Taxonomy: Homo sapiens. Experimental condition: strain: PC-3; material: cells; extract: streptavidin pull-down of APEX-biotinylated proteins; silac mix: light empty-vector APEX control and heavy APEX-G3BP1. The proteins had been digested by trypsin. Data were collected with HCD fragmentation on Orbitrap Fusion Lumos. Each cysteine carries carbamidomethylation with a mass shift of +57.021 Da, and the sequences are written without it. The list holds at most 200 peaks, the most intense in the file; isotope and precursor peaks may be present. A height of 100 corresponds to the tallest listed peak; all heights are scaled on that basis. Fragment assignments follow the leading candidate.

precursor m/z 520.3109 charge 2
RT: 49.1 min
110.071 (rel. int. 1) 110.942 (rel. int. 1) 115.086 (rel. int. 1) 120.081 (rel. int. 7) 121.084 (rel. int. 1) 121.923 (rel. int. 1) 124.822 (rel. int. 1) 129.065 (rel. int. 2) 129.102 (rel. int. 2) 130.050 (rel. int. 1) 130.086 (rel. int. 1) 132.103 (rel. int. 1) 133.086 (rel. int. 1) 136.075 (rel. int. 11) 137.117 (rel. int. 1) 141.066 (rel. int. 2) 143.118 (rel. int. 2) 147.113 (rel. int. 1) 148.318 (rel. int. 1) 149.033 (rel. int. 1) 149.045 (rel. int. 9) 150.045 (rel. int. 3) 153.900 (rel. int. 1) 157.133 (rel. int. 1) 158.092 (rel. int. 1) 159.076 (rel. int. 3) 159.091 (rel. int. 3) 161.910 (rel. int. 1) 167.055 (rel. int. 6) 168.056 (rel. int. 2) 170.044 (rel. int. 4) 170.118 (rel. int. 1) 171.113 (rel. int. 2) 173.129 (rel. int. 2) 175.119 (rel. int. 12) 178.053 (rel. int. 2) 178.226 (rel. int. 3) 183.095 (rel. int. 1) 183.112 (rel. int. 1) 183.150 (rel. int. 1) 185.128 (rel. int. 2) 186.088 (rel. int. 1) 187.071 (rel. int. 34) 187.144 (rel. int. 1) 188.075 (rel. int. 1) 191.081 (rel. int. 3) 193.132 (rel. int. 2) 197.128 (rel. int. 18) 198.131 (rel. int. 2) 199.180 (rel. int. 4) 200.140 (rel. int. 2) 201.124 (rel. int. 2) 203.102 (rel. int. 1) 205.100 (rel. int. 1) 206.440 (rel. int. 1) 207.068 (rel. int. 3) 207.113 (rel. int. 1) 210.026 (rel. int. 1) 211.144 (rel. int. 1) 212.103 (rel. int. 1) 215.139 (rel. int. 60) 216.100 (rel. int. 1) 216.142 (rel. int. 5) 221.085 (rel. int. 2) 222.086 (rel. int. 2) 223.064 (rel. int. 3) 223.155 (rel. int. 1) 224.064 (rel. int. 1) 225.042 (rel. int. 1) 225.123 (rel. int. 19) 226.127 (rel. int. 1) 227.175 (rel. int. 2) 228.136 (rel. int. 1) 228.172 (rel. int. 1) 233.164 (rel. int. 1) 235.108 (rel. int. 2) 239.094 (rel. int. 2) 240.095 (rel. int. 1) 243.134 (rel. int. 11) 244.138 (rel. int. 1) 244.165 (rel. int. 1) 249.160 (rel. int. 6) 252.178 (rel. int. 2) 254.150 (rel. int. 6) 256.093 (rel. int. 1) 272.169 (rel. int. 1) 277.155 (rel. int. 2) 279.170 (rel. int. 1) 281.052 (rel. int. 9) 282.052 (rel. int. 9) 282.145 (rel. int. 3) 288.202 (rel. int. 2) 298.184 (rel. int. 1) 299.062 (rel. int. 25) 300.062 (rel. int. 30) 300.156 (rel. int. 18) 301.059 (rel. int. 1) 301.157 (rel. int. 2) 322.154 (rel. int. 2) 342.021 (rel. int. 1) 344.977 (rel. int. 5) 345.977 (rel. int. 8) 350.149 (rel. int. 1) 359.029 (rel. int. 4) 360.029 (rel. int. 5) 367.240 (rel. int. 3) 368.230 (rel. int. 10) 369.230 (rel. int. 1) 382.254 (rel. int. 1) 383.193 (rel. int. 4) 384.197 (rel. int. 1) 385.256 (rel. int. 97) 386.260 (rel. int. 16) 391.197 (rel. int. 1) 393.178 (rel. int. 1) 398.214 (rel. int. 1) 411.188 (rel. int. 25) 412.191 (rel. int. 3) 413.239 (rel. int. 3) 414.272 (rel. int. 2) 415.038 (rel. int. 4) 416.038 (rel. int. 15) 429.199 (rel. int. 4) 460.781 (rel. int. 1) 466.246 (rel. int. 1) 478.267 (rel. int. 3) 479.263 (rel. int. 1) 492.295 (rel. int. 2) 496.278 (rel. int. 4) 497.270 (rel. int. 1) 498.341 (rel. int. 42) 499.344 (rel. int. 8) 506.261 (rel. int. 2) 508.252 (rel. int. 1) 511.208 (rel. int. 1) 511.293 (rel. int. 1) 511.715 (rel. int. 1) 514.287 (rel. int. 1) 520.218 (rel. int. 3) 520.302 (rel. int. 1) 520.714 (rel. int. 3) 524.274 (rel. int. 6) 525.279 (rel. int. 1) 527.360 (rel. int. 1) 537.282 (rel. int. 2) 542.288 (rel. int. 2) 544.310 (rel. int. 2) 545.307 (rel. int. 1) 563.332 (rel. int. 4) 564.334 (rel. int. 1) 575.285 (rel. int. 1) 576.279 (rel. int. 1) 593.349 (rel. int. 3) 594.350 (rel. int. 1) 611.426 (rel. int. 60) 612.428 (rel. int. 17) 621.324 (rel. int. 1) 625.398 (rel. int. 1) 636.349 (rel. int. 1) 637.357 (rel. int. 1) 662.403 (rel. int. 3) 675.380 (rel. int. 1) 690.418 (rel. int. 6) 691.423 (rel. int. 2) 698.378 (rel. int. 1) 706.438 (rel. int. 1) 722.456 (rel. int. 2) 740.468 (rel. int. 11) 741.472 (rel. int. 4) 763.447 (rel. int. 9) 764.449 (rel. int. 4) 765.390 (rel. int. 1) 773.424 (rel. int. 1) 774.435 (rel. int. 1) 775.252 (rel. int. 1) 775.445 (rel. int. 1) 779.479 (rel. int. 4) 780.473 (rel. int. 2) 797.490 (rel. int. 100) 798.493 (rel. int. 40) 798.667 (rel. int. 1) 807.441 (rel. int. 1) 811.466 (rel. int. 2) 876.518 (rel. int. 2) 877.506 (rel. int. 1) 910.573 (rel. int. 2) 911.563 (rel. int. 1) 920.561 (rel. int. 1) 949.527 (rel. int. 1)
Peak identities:
| m/z | ion |
|---|---|
| 175.119 | y1+ +R |
| 288.202 | y2+ +L |
| 385.256 | y3+ +P |
| 498.341 | y4+ +I |
| 611.426 | y5+ +L |
| 740.468 | y6+ +E |
| 797.490 | y7+ +G |
| 910.573 | y8+ +L |
| 243.134 | b2+ +EL |
| 300.156 | b3+ +G |
| 429.199 | b4+ +E |
| 542.288 | b5+ +L |
| 158.092 | y1-NH3+ |
| 368.230 | y3-NH3+ |
| 722.456 | y6-H2O+ |
| 779.479 | y7-H2O+ |
| 225.123 | b2-H2O+ |
| 282.145 | b3-H2O+ |
| 411.188 | b4-H2O+ |
| 524.274 | b5-H2O+ |
| 215.139 | a2+ |
| 514.287 | a5+ |
| 143.118 | internal LG-CO |
| 159.076 | internal GE-CO |
| 171.113 | internal LG |
| 183.150 | internal IP-CO |
| 187.071 | internal GE |
| 199.180 | internal LI-CO |
| 211.144 | internal IP |
| 227.175 | internal LI |
| 413.239 | internal LGEL |
| 188.075 | internal GE isotope |
| 216.142 | a2+ isotope |
| 226.127 | b2-H2O+ isotope |
| 244.138 | b2+ isotope |
| 301.157 | b3+ isotope |
| 369.230 | y3-NH3+ isotope |
| 386.260 | y3+ isotope |
| 412.191 | b4-H2O+ isotope |
| 499.344 | y4+ isotope |
| 525.279 | b5-H2O+ isotope |
| 612.428 | y5+ isotope |
| 741.472 | y6+ isotope |
| 798.493 | y7+ isotope |
Sequences that fit:
  ELGELIPLR (confident)
PTMs: none | Calculated monoisotopic mass: 1038.6073 Da | Precursor error: -0.1 ppm | Explained intensity: 63% | Source protein: Nuclear mitotic apparatus protein 1 (NUMA1, Q14980) | Position in protein: 1405-1413 | Order taken from the database: none